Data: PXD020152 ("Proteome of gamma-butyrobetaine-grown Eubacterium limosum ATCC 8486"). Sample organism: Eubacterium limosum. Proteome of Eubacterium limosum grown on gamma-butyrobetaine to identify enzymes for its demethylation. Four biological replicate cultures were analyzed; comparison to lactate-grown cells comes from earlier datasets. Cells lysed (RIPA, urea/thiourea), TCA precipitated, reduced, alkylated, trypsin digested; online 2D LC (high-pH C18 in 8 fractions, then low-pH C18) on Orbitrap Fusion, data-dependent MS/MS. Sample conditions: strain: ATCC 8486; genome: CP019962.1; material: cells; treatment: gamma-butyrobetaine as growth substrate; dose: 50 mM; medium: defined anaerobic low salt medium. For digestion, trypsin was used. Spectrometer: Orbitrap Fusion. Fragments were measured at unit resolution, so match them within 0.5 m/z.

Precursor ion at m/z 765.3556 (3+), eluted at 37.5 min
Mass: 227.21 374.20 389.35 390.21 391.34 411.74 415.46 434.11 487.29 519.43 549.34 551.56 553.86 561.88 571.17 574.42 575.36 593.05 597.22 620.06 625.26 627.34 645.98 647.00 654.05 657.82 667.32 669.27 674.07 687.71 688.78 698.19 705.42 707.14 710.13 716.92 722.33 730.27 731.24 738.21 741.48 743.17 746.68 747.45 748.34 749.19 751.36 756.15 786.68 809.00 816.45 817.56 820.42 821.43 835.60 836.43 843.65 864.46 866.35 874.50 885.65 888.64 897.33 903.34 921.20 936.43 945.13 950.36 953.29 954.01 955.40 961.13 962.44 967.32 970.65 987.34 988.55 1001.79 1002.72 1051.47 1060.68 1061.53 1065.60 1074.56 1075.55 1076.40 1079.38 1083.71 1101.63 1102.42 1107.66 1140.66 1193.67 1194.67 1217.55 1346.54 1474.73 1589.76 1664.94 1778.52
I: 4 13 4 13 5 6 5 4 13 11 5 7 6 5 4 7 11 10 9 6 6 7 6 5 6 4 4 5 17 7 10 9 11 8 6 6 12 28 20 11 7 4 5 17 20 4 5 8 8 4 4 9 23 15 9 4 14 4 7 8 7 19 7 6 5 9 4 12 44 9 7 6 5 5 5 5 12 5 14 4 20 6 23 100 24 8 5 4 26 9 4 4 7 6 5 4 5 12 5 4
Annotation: 1074.56 b18++, 953.29 b16++, 1101.63 b10, 820.42 y6, 1065.60 b18-H2O++, 888.64 b15++, 821.43 y6 iso1, 374.20 b3, 390.21 y3, 487.29 b4, 988.55 b9, 1589.76 b14, 738.21 b13++, 705.42 y5, 519.43 y4, 597.22 y9++, 786.68 b14-H2O++, 574.42 b5, 551.56 b10++, 961.13 y16++, 654.05 y10++, 1474.73 b13, 391.34 y3 iso1, 1083.71 b10-H2O, 816.45 b7
Suggested sequence: YPIISIEDGLDEEDWEGWK 99%
Molecular formula: C105H148N22O36 | Error: +1.0 ppm | Share of listed intensity explained: 41% | Bonds covered: 11 of 18 | Neutral mass: 2293.045 Da | Residues the ladder does not order: Y1-I3, I6-E7, D8-G9, D11-E13, G17-W18